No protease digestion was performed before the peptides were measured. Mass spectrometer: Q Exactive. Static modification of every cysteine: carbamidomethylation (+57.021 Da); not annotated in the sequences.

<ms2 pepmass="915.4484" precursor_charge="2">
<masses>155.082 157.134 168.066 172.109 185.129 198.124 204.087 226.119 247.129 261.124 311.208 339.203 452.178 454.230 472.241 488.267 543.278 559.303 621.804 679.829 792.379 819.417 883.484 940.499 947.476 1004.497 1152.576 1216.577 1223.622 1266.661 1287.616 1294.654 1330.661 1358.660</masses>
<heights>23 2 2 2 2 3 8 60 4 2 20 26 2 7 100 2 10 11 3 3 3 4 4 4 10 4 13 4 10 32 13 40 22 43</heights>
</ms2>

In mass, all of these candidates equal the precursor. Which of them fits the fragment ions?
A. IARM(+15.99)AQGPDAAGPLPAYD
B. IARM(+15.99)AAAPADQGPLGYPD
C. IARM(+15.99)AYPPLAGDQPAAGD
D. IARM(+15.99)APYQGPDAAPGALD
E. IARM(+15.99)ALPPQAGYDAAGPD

Candidate D, IARM(+15.99)APYQGPDAAPGALD.

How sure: 99%
Interpreted peaks: 472.241 = y5; 226.119 = internal-APG; 1358.660 = b13; 1294.654 = b13-CH4SO; 339.203 = internal-PGAL; 155.082 = internal-GP; 1330.661 = a13; 1287.616 = b12; 1152.576 = b11-CH4SO; 559.303 = b5; 947.476 = b8; 543.278 = y6; 1223.622 = b12-CH4SO; 454.230 = y5-H2O; 883.484 = b8-CH4SO; 819.417 = b7; 247.129 = y2; 940.499 = b9-CH4SO; 1004.497 = b9; 1216.577 = b11; 792.379 = b16^2+; 679.829 = b13^2+; 488.267 = b4; 261.124 = internal-PY; 185.129 = b2; 157.134 = a2